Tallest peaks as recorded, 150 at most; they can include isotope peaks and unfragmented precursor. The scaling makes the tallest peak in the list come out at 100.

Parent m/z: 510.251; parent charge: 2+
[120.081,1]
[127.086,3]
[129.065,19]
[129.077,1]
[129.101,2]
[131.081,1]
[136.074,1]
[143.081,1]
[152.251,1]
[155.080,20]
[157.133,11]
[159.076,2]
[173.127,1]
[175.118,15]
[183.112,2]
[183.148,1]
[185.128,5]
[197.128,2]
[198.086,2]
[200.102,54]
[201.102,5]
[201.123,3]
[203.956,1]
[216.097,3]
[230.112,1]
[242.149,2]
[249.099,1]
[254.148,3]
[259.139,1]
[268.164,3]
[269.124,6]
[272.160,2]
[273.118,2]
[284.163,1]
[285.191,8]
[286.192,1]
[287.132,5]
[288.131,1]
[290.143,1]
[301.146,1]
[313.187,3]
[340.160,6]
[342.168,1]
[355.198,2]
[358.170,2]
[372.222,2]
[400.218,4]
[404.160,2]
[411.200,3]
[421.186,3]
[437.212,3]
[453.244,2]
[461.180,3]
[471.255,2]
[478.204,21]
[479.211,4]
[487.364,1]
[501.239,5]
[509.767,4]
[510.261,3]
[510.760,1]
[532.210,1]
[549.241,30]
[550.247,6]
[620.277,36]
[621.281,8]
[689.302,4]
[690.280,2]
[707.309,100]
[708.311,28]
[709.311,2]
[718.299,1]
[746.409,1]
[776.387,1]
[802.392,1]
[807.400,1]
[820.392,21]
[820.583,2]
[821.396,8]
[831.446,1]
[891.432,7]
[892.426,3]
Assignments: 175.118 [y1], 290.143 [y2], 421.186 [y3], 478.204 [y4], 549.241 [y5], 620.277 [y6], 707.309 [y7], 820.392 [y8], 891.432 [y9], 129.065 [b2], 200.102 [b3], 313.187 [b4], 400.218 [b5], 471.255 [b6], 273.118 [y2-NH3], 404.160 [y3-NH3], 461.180 [y4-NH3], 532.210 [y5-NH3], 689.302 [y7-H2O], 690.280 [y7-NH3], 437.212 [y9-H2O++], 453.244 [b6-H2O], 285.191 [a4], 372.222 [a5], 501.239 [precursor-H2O++], 131.081 [internal SA-CO], 143.081 [internal AA], 157.133 [internal AL-CO], 159.076 [internal SA], 173.127 [internal LS-CO], 183.112 [internal LS-H2O], 185.128 [internal AL], 201.123 [internal LS], 230.112 [internal SAA], 254.148 [internal ALS-H2O], 272.160 [internal ALS], 287.132 [internal SAAG], 286.192 [a4 iso1], 479.211 [y4 iso1], 550.247 [y5 iso1], 621.281 [y6 iso1], 708.311 [y7 iso1], 709.311 [y7 iso2], 821.396 [y8 iso1]
Rank 1: GAALSAAGMDR
Confidence: 0.99
Other candidates: none
Share of listed intensity explained: 82%
Cleavages seen: 9 of 10
Order not shown by the fragments: G1-A2

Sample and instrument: The peptides come from proteins digested with trypsin. Which instrument and fragmentation? Orbitrap Exploris 480 and HCD.